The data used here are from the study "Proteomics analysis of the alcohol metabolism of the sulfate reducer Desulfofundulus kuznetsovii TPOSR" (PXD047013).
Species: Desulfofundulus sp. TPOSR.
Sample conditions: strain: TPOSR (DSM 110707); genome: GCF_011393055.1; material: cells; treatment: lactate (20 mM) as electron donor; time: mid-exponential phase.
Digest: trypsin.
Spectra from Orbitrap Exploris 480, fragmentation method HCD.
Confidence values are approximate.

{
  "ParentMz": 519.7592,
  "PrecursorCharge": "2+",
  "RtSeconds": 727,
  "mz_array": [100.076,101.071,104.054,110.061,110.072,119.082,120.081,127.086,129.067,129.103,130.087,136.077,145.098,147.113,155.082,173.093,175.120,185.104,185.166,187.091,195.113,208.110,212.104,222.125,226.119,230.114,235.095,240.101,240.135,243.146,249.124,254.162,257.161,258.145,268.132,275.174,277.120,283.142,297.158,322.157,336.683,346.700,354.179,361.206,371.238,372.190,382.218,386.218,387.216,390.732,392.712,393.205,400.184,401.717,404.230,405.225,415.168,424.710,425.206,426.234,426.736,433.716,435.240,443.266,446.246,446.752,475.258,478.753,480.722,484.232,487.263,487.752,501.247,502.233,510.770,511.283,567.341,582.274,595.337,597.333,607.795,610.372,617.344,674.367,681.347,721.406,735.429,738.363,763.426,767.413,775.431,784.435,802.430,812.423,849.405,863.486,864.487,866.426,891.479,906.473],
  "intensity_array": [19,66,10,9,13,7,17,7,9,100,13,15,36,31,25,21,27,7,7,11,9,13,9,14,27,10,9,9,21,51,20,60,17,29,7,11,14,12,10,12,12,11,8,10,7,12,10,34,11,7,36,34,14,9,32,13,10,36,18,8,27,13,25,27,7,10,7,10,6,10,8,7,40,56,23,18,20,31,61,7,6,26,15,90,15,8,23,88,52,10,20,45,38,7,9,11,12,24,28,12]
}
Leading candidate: ATQGVM[Oxidation]LM[Oxidation]R 0.99
Calculated mass: 1037.4998 Da
Bond coverage: 7 of 8
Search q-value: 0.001
From protein: DNA gyrase subunit A (gyrA, A0A1M6D0Y0)
Labelled peaks: 175.120 = y1, 322.157 = y2, 435.240 = y3, 582.274 = y4, 681.347 = y5, 738.363 = y6, 866.426 = y7, 433.716 = y7++, 173.093 = b2, 617.344 = y5-CH4SO, 674.367 = y6-CH4SO, 802.430 = y7-CH4SO, 849.405 = y7-NH3, 401.717 = y7-CH4SO++, 425.206 = y7-NH3++, 155.082 = b2-H2O, 283.142 = b3-H2O, 145.098 = a2, 101.071 = Imm-Q, 104.054 = Imm-M